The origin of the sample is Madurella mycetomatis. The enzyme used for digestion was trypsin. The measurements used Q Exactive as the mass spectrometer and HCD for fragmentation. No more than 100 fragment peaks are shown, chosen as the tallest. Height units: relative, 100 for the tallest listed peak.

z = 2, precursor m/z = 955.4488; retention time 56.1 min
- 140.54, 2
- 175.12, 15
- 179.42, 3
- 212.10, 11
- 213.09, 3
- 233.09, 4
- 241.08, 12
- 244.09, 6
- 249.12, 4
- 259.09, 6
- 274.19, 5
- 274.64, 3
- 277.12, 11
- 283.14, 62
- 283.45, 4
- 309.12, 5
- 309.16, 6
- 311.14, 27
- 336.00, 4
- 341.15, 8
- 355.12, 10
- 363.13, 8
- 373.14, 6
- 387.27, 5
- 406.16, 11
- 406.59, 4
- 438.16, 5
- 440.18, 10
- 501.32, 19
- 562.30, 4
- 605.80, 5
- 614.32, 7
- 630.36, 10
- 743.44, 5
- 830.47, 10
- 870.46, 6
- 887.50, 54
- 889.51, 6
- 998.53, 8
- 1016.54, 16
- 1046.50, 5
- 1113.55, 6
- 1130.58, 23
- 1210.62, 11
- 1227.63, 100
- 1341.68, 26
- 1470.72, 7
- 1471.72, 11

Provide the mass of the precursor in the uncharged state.
With 1.00728 as the proton mass, (m/z − 1.00728) × 2 = 1908.883 Da.

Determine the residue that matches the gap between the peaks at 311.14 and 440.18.
The step is 129.04; glutamate (E) has residue mass 129.04 and matches it.

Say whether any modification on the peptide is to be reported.
Nope.

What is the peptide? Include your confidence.
YFEENPNEGSLENLVR
Posterior probability: 99%
Alternatives: none found

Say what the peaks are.
y1	175.12
y2	274.19
y3	387.27
y4	501.32
y5	630.36
y6	743.44
y7	830.47
y8	887.50
y9	1016.54
y10	1130.58
y11	1227.63
y11 2+	614.32
y12	1341.68
y13	1470.72
b2	311.14
b3	440.18
y9-H2O	998.53
y10-NH3	1113.55
y11-NH3	1210.62
y11-NH3 2+	605.80
a2	283.14
int(NP)	212.10
int(EE-H2O)	241.08
int(EN)	244.09
int(FE-CO)	249.12
int(EE)	259.09
int(FE)	277.12
int(ENP)	341.15
int(EEN-H2O)	355.12
int(EEN)	373.14
int(FEE)	406.16
y13 iso1	1471.72